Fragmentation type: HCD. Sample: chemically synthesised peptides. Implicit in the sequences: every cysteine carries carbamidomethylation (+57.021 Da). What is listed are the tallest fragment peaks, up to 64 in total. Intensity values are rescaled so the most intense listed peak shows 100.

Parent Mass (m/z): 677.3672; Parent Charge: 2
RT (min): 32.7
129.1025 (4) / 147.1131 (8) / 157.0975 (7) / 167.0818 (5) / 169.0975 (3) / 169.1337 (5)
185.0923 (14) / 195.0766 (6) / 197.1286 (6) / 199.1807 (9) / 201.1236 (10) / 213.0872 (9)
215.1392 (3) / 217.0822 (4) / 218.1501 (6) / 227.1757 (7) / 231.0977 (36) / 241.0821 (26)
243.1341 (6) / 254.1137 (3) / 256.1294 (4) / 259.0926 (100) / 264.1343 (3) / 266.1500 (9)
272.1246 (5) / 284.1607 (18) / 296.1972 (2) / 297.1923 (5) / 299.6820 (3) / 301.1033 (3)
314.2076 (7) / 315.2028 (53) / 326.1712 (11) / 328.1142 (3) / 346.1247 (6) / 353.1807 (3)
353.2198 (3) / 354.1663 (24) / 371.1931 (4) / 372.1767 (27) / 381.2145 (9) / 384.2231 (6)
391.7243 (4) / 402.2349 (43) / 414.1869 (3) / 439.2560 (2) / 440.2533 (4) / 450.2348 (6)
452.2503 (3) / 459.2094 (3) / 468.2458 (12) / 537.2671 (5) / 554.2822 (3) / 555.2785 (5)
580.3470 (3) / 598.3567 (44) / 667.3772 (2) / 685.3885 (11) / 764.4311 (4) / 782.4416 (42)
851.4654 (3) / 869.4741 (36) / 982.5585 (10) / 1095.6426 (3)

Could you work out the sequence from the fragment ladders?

The precursor is at m/z 677.3672, its charge is 2+, and its neutral mass is 1352.720 Da.

Starting from water plus a proton (19.018), the y series reads from the C-terminus:
y1 147.1131: +128.0953 = K
y2 218.1501: +71.0370 = A
y3 315.2028: +97.0527 = P
y4 402.2349: +87.0321 = S
y6 598.3567: +196.1218 = a gap (could be P + V, in either order)
y7 685.3885: +87.0318 = S
y8 782.4416: +97.0531 = P
y9 869.4741: +87.0325 = S
y10 982.5585: +113.0844 = L/I
y11 1095.6426: +113.0841 = L/I
Last y ion to whole peptide (MH+): 258.08 = a gap consistent with E + E

b ions read from the N-terminal end; the starting point is a proton (1.007):
b2 259.0926: +258.0853 = a gap consistent with E + E
b3 372.1767: +113.0841 = L/I

Sequence with mass gaps: [258.0853]LLSPS[196.1218]SPAK. L is written for L/I.

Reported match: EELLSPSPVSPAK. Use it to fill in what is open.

The gap of 258.0853 is EE, calculated 258.085.
The gap of 196.1218 is PV, calculated 196.121.
Total: 1352.719 Da calculated, 1352.720 Da from the precursor.

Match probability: 99%
Labelled peaks: 259.0926 = b2, 315.2028 = y3, 598.3567 = y6, 402.2349 = y4, 782.4416 = y8, 231.0977 = a2, 869.4741 = y9, 372.1767 = b3, 241.0821 = b2-H2O, 354.1663 = b3-H2O, 284.1607 = internal-SPV, 185.0923 = internal-SP, 468.2458 = internal-PSPVS, 685.3885 = y7, 982.5585 = y10, 201.1236 = y2-NH3, 199.1807 = internal-LL-CO, 266.1500 = internal-SPV-H2O, 381.2145 = internal-PSPV, 147.1131 = y1, 227.1757 = internal-LL, 314.2076 = internal-LLS, 157.0975 = internal-SP-CO, 218.1501 = y2, 384.2231 = y4-H2O, 197.1286 = internal-PV, 243.1341 = internal-EL, 167.0818 = internal-SP-H2O, 297.1923 = y3-H2O, 272.1246 = internal-SPS, 169.1337 = internal-PV-CO, 129.1025 = y1-H2O, 764.4311 = y8-H2O, 391.7243 = y8²⁺, 256.1294 = internal-SPA, 371.1931 = internal-SPVS, 215.1392 = internal-EL-CO, 554.2822 = b5-H2O, 299.6820 = y6²⁺, 1095.6426 = y11, 580.3470 = y6-H2O, 254.1137 = internal-SPS-H2O, 169.0975 = internal-PA, 452.2503 = internal-PVSPA, 851.4654 = y9-H2O, 667.3772 = y7-H2O, 296.1972 = internal-LLS-H2O